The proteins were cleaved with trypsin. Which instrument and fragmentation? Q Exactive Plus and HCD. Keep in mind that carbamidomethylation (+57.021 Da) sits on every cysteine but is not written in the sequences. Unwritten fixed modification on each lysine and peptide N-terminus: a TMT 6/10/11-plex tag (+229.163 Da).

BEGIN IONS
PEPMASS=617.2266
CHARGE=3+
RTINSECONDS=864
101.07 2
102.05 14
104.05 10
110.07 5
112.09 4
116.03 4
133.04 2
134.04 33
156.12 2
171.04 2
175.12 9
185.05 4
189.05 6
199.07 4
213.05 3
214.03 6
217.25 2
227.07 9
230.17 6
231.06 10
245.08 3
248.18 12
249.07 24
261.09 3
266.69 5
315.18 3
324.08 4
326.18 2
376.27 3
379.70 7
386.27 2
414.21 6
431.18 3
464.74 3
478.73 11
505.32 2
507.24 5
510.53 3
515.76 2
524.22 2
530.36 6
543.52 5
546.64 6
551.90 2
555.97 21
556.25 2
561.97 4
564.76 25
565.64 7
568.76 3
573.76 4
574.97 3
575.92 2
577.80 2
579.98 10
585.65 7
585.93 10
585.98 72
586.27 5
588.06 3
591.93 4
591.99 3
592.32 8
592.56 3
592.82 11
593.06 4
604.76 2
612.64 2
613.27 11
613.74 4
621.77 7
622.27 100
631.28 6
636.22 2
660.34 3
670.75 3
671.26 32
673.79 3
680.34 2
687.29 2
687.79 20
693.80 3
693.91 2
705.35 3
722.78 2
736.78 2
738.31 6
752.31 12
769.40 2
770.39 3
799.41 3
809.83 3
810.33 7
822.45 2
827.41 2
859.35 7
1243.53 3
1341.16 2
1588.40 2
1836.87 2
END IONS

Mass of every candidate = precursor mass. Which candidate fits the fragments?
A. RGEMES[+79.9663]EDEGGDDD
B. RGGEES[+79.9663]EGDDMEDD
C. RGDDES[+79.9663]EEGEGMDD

The peptide is RGGEES[+79.9663]EGDDMEDD (B).

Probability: 99%
Fragment assignments:
* 134.04 = y1+
* 249.07 = y2+
* 386.27 = b1+
* 315.18 = b4++
* 379.70 = b5++
* 613.74 = b9++
* 671.26 = b10++
* 736.78 = b11++
* 116.03 = y1-H2O+
* 231.06 = y2-H2O+
* 827.41 = b6-H3PO4+
* 414.21 = b6-H3PO4++
* 478.73 = b7-H3PO4++
* 507.24 = b8-H3PO4++
* 564.76 = b9-H3PO4++
* 1243.53 = b10-H3PO4+
* 622.27 = b10-H3PO4++
* 687.79 = b11-H3PO4++
* 752.31 = b12-H3PO4++
* 809.83 = b13-H3PO4++
* 227.07 = internal-ED-H2O
* 245.08 = internal-ED
* 261.09 = internal-ME
* 102.05 = imm. E
* 104.05 = imm. M
* 112.09 = imm. R-NH3
* 230.17 = cleaved tag